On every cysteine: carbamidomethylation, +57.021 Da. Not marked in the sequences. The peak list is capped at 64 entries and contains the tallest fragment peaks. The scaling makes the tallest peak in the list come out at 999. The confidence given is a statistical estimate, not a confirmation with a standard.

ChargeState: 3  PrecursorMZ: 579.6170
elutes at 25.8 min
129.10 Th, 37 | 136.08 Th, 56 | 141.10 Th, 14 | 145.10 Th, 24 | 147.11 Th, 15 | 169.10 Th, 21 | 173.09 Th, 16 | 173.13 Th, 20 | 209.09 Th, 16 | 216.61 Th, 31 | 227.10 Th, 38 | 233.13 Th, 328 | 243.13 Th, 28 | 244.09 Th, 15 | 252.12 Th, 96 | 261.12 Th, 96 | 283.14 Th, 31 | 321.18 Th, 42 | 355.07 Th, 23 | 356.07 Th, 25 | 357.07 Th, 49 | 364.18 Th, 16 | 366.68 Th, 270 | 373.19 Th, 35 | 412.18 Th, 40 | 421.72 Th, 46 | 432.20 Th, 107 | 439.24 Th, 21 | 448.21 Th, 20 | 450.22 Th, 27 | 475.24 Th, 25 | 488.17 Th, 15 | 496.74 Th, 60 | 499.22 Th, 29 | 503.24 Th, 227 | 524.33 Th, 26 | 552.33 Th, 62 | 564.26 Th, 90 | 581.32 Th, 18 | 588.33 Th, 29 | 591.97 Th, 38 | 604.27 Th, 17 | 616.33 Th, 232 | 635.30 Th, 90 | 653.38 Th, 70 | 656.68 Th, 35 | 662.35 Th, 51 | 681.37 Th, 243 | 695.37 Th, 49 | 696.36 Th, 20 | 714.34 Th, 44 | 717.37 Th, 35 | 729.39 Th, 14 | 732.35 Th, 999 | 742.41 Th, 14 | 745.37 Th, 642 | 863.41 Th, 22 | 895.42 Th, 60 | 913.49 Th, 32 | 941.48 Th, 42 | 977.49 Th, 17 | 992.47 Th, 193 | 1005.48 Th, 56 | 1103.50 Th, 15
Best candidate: RM[+15.9949]QALEPYPANESSK
P(correct): 0.99
Alternative assignments: none close
PTMs: oxidation on M2; Elemental formula: C73H117N21O26S; Theoretical neutral mass: 1735.8199 Da; Matched intensity: 88%; Bonds covered: 11 of 14; Protein's organism: Homo sapiens; Neutral mass: 1735.829 Da; Residues whose order the peaks leave open: R1-Q3
What each peak is: {"147.11": "y1", "321.18": "y3", "450.22": "y4", "564.26": "y5", "635.30": "y6", "732.35": "y7", "366.68": "y7²⁺", "895.42": "y8", "448.21": "y8²⁺", "992.47": "y9", "496.74": "y9²⁺", "432.20": "b3", "216.61": "b3²⁺", "503.24": "b4", "252.12": "b4²⁺", "616.33": "b5", "745.37": "b6", "373.19": "b6²⁺", "421.72": "b7²⁺", "1005.48": "b8", "129.10": "y1-H2O", "714.34": "y7-H2O", "1103.50": "y10-H2O", "439.24": "b4-CH4SO", "552.33": "b5-CH4SO", "681.37": "b6-CH4SO", "364.18": "b6-H2O²⁺", "475.24": "a4", "588.33": "a5", "717.37": "a6", "977.49": "a8", "141.10": "int. PA-CO", "169.10": "int. PA", "209.09": "int. EP-H2O", "227.10": "int. EP", "233.13": "int. PY-CO", "243.13": "int. LE", "244.09": "int. NE", "261.12": "int. PY", "283.14": "int. PAN", "412.18": "int. PANE", "499.22": "int. PANES", "136.08": "Imm-Y"}

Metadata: Material from Homo sapiens was analysed. Digestion was done with trypsin. Acquired with HCD fragmentation.